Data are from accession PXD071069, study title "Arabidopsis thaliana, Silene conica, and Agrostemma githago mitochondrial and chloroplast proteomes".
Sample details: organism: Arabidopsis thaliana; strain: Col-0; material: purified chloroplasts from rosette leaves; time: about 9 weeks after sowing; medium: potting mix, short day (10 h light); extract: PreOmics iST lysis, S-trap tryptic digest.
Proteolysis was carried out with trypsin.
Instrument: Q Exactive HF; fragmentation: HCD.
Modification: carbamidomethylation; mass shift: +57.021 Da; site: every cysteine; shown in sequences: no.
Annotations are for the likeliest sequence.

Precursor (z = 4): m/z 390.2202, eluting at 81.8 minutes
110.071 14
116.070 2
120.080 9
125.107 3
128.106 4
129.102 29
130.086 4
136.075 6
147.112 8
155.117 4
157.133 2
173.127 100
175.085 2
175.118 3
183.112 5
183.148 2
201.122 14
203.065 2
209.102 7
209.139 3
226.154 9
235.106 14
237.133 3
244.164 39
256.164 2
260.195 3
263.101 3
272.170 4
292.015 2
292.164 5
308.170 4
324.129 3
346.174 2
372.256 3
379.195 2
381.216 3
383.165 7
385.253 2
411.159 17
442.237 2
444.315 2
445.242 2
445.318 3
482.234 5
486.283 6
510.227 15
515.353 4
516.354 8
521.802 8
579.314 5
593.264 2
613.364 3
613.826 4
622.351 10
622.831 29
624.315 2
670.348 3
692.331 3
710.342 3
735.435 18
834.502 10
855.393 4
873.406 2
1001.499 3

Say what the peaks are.
y1: 147.112
y2: 244.164
y3: 372.256
y5: 622.351
y6: 735.435
y7: 834.502
y8++: 486.283
y9++: 521.802
y10++: 579.314
y11++: 622.831
b2: 201.122
y1-H2O: 129.102
y1-NH3: 130.086
y2-H2O: 226.154
y11-H2O++: 613.826
b2-H2O: 183.112
a2: 173.127
SD internal: 203.065
AH internal: 209.102
HV-CO internal: 209.139
HV internal: 237.133
YK internal: 292.164
AHV internal: 308.170
DAH internal: 324.129
SYK internal: 379.195
SDAH internal: 411.159
imm(H): 110.071
imm(Y): 136.075

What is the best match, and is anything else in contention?
  LSLSDAHVLSYKPK	99%

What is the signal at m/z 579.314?
m/z 579.314 = y10++; the last 10 residues (DAHVLSYKPK), charge 2+.

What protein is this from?
Photosynthetic NDH subunit of subcomplex B 2, chloroplastic (PNSB2, Q94AQ8, Arabidopsis thaliana), residues 65 to 78 (shared; other genes: 3).